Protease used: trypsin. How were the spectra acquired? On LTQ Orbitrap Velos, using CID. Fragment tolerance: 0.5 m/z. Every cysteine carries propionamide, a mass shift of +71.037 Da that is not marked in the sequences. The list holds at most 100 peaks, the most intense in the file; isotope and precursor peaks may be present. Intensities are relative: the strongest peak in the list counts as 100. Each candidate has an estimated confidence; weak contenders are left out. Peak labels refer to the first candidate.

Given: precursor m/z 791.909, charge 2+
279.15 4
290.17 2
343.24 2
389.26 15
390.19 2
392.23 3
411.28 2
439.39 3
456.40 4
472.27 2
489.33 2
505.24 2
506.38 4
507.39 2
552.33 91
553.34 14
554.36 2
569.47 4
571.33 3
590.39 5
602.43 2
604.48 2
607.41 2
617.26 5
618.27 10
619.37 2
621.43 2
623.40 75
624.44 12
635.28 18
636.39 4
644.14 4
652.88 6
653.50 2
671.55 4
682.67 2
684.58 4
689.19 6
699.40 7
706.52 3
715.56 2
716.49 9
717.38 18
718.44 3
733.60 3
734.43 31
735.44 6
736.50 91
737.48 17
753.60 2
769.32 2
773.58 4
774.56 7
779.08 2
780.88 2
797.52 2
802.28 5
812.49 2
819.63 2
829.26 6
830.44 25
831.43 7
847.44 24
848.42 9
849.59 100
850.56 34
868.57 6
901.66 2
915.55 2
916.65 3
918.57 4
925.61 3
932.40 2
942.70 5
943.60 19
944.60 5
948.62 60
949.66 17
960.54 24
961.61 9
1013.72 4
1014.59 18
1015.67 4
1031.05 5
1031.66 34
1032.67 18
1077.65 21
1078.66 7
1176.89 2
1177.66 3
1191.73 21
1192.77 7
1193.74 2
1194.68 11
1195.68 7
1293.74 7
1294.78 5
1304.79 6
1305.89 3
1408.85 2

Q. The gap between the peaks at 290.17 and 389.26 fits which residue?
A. The gap equals 99.09 and corresponds to valine (V), which has a residue mass of 99.07.

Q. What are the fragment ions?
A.
m/z 279.15: b2
m/z 290.17: y2
m/z 389.26: y3
m/z 390.19: y3 M+1
m/z 392.23: b3
m/z 489.33: b4-NH3
m/z 506.38: b4
m/z 507.39: b4 M+1
m/z 552.33: y4
m/z 553.34: y4 M+1
m/z 617.26: b5-H2O
m/z 618.27: b5-NH3
m/z 619.37: b5-NH3 M+1
m/z 623.40: y5
m/z 624.44: y5 M+1
m/z 635.28: b5
m/z 636.39: b5 M+1
m/z 716.49: b6-H2O
m/z 717.38: b6-NH3
m/z 734.43: b6
m/z 735.44: b6 M+1
m/z 736.50: y6
m/z 737.48: y6 M+1
m/z 830.44: b7-NH3
m/z 831.43: b7-NH3 M+1
m/z 847.44: b7
m/z 848.42: b7 M+1
m/z 849.59: y7
m/z 850.56: y7 M+1
m/z 943.60: b8-NH3
m/z 944.60: b8-NH3 M+1
m/z 948.62: y8
m/z 949.66: y8 M+1
m/z 960.54: b8
m/z 961.61: b8 M+1
m/z 1014.59: b9-NH3
m/z 1015.67: b9-NH3 M+1
m/z 1031.66: b9
m/z 1032.67: b9 M+1
m/z 1077.65: y9
m/z 1078.66: y9 M+1
m/z 1177.66: b10-NH3
m/z 1191.73: y10
m/z 1192.77: y10 M+1
m/z 1194.68: b10
m/z 1195.68: b10 M+1
m/z 1293.74: b11
m/z 1294.78: b11 M+1
m/z 1304.79: y11
m/z 1305.89: y11 M+1
m/z 1408.85: b12

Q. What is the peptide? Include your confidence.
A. YDLNEVILAYVDR
Confidence: 99%

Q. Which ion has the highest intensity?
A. m/z 849.59 is y7: the last 7 residues (ILAYVDR), charge 1+.

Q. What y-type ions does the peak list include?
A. y2, y3, y4, y5, y6, y7, y8, y9, y10 and y11.